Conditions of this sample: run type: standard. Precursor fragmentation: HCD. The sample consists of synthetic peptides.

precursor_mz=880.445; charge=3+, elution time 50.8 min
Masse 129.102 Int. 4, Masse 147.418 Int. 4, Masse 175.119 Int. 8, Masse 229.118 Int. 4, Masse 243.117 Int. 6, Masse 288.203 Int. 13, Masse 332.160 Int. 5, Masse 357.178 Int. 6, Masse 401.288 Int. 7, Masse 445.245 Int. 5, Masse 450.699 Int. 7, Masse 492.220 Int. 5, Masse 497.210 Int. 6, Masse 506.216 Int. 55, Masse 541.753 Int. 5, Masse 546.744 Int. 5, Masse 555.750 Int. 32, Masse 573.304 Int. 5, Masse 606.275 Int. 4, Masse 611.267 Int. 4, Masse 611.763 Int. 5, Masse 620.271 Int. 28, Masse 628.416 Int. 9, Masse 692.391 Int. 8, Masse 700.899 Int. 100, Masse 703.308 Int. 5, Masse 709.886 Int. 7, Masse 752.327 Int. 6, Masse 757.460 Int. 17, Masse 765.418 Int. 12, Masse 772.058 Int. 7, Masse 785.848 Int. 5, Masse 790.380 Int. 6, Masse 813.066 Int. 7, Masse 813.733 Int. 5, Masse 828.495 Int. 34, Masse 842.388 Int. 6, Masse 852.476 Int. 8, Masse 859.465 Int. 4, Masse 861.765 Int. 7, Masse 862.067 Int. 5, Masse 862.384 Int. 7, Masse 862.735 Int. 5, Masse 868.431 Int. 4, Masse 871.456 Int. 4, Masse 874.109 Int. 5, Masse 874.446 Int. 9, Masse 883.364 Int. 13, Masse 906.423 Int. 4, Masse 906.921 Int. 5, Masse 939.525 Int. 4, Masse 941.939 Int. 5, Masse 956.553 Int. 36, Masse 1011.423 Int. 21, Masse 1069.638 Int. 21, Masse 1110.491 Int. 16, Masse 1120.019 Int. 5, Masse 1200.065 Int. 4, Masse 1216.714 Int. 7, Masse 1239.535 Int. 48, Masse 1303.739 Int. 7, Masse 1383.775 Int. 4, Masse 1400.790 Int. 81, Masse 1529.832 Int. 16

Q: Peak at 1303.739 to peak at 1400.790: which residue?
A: The residue matching the gap of 97.051 is proline (P), residue mass 97.053.

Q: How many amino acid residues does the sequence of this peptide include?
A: A total of 23 residues.

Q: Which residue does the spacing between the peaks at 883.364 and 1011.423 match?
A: The residue matching the gap of 128.059 is glutamine (Q), residue mass 128.059.

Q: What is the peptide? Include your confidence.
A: {"C[Carbamidomethyl]TKSSSTMQVEPSFLQAENLILR": 0.99}

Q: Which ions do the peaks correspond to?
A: 700.90 -> y12^2 | 1400.79 -> y12 | 506.22 -> b9^2 | 1239.54 -> b11 | 956.55 -> y8 | 828.50 -> y7 | 555.75 -> b10^2 | 620.27 -> b11^2 | 1011.42 -> b9 | 1069.64 -> y9 | 757.46 -> y6 | 1529.83 -> y13 | 1110.49 -> b10 | 883.36 -> b8 | 288.20 -> y2 | 765.42 -> y13^2 | 874.45 -> prec-H2O^3 | 628.42 -> y5 | 692.39 -> y12-NH3^2 | 175.12 -> y1 | 1303.74 -> y11 | 401.29 -> y3 | 1216.71 -> y10 | 752.33 -> b7 | 357.18 -> internal QVE | 842.39 -> b15^2 | 497.21 -> b9-H2O^2 | 573.30 -> internal PSFLQ | 611.76 -> b11-NH3^2 | 906.92 -> b16^2+i | 703.31 -> b13-H2O^2 | 332.16 -> internal PSF | 1120.02 -> b20^2 | 785.85 -> b14^2 | 546.74 -> b10-H2O^2 | 445.25 -> internal PSFL | 941.94 -> b17^2 | 939.53 -> y8-NH3 | 229.12 -> internal VE | 1383.78 -> y12-NH3 | 611.27 -> b11-H2O^2 | 906.42 -> b16^2